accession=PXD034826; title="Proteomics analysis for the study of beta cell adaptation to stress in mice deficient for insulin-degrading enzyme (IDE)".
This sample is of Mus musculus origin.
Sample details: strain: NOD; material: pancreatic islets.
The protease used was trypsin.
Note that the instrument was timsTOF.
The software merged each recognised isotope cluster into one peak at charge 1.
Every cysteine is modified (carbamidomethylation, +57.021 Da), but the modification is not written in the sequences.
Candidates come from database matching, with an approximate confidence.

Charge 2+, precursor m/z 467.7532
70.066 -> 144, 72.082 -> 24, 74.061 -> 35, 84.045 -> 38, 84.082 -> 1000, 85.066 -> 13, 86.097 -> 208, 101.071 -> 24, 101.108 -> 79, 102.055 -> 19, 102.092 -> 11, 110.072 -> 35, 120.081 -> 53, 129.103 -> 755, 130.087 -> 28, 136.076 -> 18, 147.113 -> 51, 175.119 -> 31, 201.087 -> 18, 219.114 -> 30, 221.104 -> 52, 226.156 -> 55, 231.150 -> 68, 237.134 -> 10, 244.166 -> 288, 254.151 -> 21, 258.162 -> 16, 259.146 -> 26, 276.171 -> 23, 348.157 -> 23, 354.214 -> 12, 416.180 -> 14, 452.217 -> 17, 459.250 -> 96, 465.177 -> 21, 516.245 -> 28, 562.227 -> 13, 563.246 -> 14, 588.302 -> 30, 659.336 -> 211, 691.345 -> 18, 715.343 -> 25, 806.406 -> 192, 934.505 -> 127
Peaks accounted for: 147.113 y(1), 244.166 y(2), 588.302 y(5), 659.336 y(6), 806.406 y(7), 276.171 b(2), 691.345 b(6), 129.103 y(1)-H2O, 130.087 y(1)-NH3, 226.156 y(2)-H2O, 354.214 y(3)-H2O, 258.162 b(2)-H2O, 259.146 b(2)-NH3, 101.108 a(1), 934.505 prec, 348.157 internal-FAE, 416.180 internal-AESQ, 70.066 imm(P), 84.045 imm(E-H2O), 84.082 imm(K-NH3), 101.071 imm(Q), 102.055 imm(E), 120.081 imm(F)
Sequences that fit:
- KFAESQPK, 0.99
Calculated mass: 933.4920 Da | Matched intensity: 80% | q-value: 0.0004 | From protein: Elongation factor 1-gamma (Eef1g, Q9D8N0) | Protein positions: 220-227 | Taxon: Mus musculus | Precursor neutral mass: 933.492 Da | Residues whose order the peaks leave open: E4-Q6